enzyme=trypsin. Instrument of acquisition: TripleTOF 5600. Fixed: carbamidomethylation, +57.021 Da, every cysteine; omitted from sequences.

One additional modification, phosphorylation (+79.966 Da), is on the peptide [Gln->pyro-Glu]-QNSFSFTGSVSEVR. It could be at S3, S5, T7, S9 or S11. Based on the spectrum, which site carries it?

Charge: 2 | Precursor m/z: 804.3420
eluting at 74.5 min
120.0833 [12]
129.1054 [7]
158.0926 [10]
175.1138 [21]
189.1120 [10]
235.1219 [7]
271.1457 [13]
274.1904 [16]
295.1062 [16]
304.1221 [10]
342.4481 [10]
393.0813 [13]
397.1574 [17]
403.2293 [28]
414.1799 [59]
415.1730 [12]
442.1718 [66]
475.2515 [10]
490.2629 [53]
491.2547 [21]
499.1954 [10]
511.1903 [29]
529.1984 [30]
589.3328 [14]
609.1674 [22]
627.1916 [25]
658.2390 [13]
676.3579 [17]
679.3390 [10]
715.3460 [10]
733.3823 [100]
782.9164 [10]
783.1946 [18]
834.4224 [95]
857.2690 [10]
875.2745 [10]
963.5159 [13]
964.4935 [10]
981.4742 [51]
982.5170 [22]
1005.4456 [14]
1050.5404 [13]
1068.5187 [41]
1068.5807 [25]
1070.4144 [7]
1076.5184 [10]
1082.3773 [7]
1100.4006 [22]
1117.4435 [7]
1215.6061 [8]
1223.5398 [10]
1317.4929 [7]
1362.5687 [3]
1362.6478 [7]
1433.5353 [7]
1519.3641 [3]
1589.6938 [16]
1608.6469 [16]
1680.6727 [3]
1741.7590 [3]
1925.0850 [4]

b3 at 393.0813, y10 at 1068.5187 and y11 at 1215.6061 can be explained by S3 but not by S5. b5 at 627.1916, y8 at 834.4224 and y10 at 1068.5187 can be matched with the modification on S3, but not with it on T7. Checked against y7 at 733.3823, y8 at 834.4224 and y10 at 1068.5187: S3 fits, no fit for S9. It sits on S3: [Gln->pyro-Glu]-QNS[Phospho]FSFTGSVSEVR.

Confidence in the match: 0.99
Labelled peaks:
- immonium F, 120.08
- y1-NH3, 158.09
- y2, 274.19
- b3-H3PO4, 295.11
- b3, 393.08
- y3, 403.23
- b4-H3PO4, 442.17
- y4, 490.26
- y9++, 491.25
- b5-H3PO4, 529.20
- y5, 589.33
- b5-H2O, 609.17
- b5, 627.19
- y6, 676.36
- y7, 733.38
- y8, 834.42
- y10-H2O, 1050.54
- y10, 1068.52
- b10-H2O, 1100.40
- y11, 1215.61
- b12-NH3, 1317.49
- b13, 1433.54